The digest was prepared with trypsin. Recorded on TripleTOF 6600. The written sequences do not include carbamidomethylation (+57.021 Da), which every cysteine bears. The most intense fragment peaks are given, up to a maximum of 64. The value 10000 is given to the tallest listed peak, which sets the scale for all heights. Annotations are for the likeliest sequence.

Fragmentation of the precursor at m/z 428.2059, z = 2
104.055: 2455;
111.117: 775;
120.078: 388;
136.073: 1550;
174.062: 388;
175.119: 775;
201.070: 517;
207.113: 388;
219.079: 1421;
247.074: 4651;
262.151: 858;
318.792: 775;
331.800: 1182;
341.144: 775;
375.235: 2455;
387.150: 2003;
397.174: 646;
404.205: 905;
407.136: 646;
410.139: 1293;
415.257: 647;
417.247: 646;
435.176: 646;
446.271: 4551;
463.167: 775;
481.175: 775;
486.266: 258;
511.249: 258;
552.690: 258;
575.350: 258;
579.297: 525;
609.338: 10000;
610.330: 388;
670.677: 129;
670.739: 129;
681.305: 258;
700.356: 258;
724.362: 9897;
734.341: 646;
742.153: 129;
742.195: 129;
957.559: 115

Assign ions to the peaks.
104.055 (imm M), 136.073 (imm Y), 175.119 (y_1+), 219.079 (a_2+), 247.074 (b_2+), 262.151 (y_2+), 375.235 (y_3+), 410.139 (b_3+), 446.271 (y_4+), 463.167 (b_4-H2O+), 481.175 (b_4+), 609.338 (y_5+), 724.362 (y_6+)

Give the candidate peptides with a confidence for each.
1. MDYAISR | high